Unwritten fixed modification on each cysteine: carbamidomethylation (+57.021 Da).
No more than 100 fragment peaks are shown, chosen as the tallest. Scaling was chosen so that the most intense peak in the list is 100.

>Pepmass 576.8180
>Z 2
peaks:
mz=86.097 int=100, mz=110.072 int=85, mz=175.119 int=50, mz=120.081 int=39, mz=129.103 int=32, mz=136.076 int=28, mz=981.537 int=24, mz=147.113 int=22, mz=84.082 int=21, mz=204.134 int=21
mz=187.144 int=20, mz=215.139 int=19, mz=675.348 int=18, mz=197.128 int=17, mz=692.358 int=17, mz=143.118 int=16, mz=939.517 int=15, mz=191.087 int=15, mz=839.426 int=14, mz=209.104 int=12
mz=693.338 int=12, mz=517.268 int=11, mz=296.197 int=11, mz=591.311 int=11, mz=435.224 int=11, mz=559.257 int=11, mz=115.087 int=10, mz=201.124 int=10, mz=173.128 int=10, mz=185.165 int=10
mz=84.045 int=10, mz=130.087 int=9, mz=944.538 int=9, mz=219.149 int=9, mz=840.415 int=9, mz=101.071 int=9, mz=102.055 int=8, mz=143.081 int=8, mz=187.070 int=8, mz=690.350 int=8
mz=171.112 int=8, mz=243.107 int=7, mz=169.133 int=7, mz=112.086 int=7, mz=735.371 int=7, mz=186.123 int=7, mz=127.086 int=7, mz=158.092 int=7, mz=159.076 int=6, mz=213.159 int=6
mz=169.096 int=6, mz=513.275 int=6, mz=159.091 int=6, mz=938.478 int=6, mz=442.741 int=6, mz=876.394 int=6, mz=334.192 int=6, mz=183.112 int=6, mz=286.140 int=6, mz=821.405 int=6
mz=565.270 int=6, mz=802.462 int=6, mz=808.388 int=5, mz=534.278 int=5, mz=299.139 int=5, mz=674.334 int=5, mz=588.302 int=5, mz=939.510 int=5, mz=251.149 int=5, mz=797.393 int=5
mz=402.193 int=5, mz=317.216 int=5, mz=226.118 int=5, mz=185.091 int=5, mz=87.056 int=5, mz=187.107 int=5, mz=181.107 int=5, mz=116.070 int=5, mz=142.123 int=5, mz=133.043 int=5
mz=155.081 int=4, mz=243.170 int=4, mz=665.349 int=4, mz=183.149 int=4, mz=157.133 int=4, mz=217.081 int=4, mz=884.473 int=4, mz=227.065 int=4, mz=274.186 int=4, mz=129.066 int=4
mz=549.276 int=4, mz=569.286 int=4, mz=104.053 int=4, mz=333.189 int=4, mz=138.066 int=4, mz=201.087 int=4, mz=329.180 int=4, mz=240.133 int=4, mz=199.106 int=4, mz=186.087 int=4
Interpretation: LTVFTGVSGSGK
Match confidence: 90%
Lower-ranked matches: ITVFTGVSGSGK (5%)
Modifications: none
Elemental formula: C51H85N13O17
Calculated monoisotopic mass: 1151.6186 Da
Bond coverage: 7 of 11
Observed mass: 1151.621 Da
Peak assignments (first sequence):
86.10 → imm(L/I)
120.08 → imm(F)
129.10 → y1-H2O
147.11 → y1
84.08 → imm(K-NH3)
204.13 → y2
187.14 → a2
215.14 → b2
197.13 → b2-H2O
692.36 → y8
839.43 → y9
517.27 → y6-NH3
296.20 → b3-H2O
591.31 → y7
435.22 → y5
130.09 → y1-NH3
186.12 → y2-H2O
821.41 → y9-H2O
187.11 → y2-NH3

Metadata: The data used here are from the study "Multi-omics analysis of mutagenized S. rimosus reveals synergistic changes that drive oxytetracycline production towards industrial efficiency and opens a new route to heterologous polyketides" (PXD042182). Sample organism: Streptomyces rimosus subsp. rimosus. Experimental condition: material: cells. The proteins had been digested by trypsin. The experiment used Q Exactive HF as its mass spectrometer. Fragment peaks have been charge-reduced to 1+ wherever their charge could be determined.